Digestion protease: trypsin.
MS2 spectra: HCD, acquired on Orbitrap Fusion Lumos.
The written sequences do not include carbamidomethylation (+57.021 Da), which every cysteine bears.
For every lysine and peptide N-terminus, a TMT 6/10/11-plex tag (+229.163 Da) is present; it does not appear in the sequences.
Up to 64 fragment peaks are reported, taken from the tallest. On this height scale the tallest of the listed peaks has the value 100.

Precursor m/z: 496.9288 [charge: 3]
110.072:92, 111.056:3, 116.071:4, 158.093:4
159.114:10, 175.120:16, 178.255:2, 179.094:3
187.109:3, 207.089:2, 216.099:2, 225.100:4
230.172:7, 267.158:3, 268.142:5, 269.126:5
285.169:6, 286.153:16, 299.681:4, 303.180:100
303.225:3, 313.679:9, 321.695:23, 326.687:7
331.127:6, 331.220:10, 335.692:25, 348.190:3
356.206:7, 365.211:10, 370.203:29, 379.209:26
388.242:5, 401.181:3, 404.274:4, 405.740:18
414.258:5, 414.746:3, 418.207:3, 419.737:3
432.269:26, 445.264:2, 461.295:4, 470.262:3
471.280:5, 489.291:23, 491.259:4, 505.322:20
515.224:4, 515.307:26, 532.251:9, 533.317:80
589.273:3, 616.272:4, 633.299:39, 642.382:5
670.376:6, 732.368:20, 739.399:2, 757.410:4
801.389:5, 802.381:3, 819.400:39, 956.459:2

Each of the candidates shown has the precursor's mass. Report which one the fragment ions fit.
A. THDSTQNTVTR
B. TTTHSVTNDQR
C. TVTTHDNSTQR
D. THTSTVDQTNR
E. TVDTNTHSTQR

B, sequence TTTHSVTNDQR. Number of matched b and y ions: 2 for A, 15 for B, 4 for C, 7 for D and 4 for E.

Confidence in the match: 0.99
Fragment annotation: immonium H (110.072); y1-NH3 (158.093); SV-CO internal (159.114); y1 (175.120); SV internal (187.109); HS-H2O internal (207.089); TN internal (216.099); HS internal (225.100); intact tag (230.172); y2-H2O (285.169); y2-NH3 (286.153); y2 (303.180); a1 (303.225); b4-H2O++ (326.687); TND internal (331.127); b1 (331.220); b4++ (335.692); b5-H2O++ (370.203); b5++ (379.209); y3-NH3 (401.181); a2 (404.274); b2-H2O (414.258); y3 (418.207); b6-H2O++ (419.737); b2 (432.269); b7-H2O++ (470.262); a3 (505.322); y4-NH3 (515.224); b3-H2O (515.307); y4 (532.251); b3 (533.317); y5-NH3 (616.272); y5 (633.299); a4 (642.382); b4 (670.376); y6 (732.368); b5-H2O (739.399); b5 (757.410); y7-H2O (801.389); y7-NH3 (802.381); y7 (819.400); y8 (956.459)